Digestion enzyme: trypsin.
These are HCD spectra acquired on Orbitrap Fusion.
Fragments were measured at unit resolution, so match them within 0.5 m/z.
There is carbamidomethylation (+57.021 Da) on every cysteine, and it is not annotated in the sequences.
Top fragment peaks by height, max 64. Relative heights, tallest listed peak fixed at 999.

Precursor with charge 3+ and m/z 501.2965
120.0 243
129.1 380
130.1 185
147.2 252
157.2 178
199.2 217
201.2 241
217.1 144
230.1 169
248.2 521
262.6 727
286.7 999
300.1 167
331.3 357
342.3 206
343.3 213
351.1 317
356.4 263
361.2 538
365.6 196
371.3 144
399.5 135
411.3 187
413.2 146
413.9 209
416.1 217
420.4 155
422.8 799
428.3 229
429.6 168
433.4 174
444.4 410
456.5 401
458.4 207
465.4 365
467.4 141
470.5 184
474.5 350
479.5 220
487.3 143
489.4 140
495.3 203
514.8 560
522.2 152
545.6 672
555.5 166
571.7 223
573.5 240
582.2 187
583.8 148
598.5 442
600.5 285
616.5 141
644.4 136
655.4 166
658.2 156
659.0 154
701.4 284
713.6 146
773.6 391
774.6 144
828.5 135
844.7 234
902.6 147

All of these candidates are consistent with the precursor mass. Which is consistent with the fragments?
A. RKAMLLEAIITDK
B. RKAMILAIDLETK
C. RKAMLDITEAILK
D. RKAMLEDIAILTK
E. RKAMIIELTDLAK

Best fit: D
Number of matched b and y ions: 7 for A, 8 for B, 10 for C, 18 for D and 8 for E.

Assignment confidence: 0.99
Peaks accounted for: 129.1 -> a1 or y1-H2O, 147.2 -> y1, 248.2 -> y2, 356.4 -> b3, 361.2 -> y3, 365.6 -> b6++, 422.8 -> b7++, 470.5 -> b8-H2O++ or b4-NH3, 474.5 -> y4, 479.5 -> b8++, 487.3 -> b4, 514.8 -> b9++, 545.6 -> y5, 571.7 -> b10++, 600.5 -> b5, 773.6 -> y7, 774.6 -> y7 iso1, 844.7 -> b7, 902.6 -> y8